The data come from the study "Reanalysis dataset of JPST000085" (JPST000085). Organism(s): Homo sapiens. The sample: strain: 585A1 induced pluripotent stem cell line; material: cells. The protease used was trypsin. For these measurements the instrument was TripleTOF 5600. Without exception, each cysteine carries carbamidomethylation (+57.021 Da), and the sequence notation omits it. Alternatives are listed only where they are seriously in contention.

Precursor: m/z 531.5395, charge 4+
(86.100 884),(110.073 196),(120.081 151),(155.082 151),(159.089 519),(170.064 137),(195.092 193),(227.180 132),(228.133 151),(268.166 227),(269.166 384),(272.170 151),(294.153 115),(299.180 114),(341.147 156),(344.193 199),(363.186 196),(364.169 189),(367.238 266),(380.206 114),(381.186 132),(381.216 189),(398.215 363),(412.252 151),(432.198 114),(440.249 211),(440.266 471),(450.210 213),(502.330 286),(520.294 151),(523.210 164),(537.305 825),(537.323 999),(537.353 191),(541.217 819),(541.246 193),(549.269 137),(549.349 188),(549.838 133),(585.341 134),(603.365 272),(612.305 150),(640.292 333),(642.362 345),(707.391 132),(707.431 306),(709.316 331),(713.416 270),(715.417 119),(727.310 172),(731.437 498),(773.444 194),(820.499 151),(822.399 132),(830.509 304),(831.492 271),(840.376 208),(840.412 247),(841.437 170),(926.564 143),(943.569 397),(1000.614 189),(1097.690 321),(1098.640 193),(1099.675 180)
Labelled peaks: y4 at 502.330; y5 at 603.365; y6 at 731.437; y7 at 830.509; y8 at 943.569; y9 at 1000.614; y11^2 at 642.362; b3 at 294.153; b4 at 381.186; b5 at 541.217; b6 at 640.292; b7 at 727.310; b7^2 at 364.169; b8 at 840.412; y6-H2O at 713.416; y8-NH3 at 926.564; b5-H2O at 523.210; b7-H2O at 709.316; b8-H2O at 822.399; PGI internal at 268.166; Imm-H at 110.073; Imm-W at 159.089
Top hit: HGVSCVSLWPGIVQTELLK, secure
Formula: C96H155N25O27S
Mass error: +2.1 ppm
Intensity explained: 38%
Bond coverage: 12 of 18
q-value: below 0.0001
Order not fixed by the main ion series: H1-V3, W9-P10, E16-K19